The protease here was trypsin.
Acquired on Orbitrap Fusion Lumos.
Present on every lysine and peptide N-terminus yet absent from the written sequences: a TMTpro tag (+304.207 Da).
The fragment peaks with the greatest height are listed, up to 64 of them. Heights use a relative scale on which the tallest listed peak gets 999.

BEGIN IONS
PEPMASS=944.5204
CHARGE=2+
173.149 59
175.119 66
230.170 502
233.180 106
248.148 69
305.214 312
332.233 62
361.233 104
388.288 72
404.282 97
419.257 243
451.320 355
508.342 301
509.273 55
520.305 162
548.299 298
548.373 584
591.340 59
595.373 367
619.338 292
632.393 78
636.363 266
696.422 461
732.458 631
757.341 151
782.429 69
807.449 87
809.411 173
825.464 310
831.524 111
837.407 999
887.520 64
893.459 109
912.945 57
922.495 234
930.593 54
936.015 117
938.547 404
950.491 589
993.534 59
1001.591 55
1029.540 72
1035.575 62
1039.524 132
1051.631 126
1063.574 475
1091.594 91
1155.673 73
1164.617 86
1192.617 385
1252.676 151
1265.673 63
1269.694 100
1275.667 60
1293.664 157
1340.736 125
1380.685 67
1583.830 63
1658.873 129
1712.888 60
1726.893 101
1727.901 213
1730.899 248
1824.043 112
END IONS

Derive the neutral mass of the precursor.
Evaluating 2 × (m/z − 1.00728) gives 1887.026 Da.

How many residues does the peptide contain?
It contains 11 residues.

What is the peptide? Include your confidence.
NEAW[+31.9898]ILETSGK
Chance of being right: 0.90

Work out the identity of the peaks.
y1 = 451.320, y2 = 508.342, y3 = 595.373, y4 = 696.422, y5 = 825.464, y6 = 938.547, y7 = 1051.631, y8 = 1269.694, y9 = 1340.736, b1 = 419.257, b2 = 548.299, b3 = 619.338, b4 = 837.407, b5 = 950.491, b6 = 1063.574, b7 = 1192.617, b8 = 1293.664, b9 = 1380.685, y5-H2O = 807.449, y8-NH3 = 1252.676, a2 = 520.305, a3 = 591.340, a4 = 809.411, a5 = 922.495, a6 = 1035.575, a7 = 1164.617, a8 = 1265.673, cleaved tag = 305.214

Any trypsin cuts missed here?
No.

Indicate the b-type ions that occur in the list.
b1, b2, b3, b4, b5, b6, b7, b8 and b9.